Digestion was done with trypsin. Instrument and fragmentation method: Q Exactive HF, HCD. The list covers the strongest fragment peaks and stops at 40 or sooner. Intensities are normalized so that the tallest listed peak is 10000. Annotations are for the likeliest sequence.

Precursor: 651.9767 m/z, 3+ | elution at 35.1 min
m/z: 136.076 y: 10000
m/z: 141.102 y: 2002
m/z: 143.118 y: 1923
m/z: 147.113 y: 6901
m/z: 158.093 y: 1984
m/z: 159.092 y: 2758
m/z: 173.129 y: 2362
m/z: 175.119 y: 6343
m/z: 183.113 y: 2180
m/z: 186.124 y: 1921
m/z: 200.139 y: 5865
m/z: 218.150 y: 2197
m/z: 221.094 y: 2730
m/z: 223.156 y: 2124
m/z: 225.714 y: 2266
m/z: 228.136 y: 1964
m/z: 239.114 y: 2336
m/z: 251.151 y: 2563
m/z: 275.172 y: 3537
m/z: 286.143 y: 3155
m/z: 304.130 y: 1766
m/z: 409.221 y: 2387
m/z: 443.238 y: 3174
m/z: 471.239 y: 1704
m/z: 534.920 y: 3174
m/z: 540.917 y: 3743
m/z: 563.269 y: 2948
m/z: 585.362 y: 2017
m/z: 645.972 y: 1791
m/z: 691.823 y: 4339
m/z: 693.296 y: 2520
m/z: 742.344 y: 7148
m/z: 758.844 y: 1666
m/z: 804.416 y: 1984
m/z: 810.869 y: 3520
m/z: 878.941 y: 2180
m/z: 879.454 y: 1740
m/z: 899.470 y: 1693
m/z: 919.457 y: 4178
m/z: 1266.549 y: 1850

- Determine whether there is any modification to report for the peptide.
  No, there is none to report.

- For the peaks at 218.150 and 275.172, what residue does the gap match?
  The gap is 57.022, which matches glycine (G), residue mass 57.021.

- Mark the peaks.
  136.08 (imm Y) | 147.11 (y(1)) | 159.09 (imm W) | 200.14 (y(2)-H2O) | 218.15 (y(2)) | 221.09 (b(2)) | 223.16 (LH-CO internal) | 239.11 (HT internal) | 251.15 (LH internal) | 275.17 (y(3)) | 409.22 (GLHT internal) | 443.24 (a(4)) | 471.24 (b(4)) | 540.92 (y(14) 3+) | 563.27 (y(9) 2+) | 645.97 (precursor-H2O 3+) | 691.82 (y(12) 2+) | 742.34 (y(13) 2+) | 758.84 (b(13) 2+) | 810.87 (y(14) 2+)

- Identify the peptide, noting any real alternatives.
  YGLHTAADRWEESYGAK (0.99)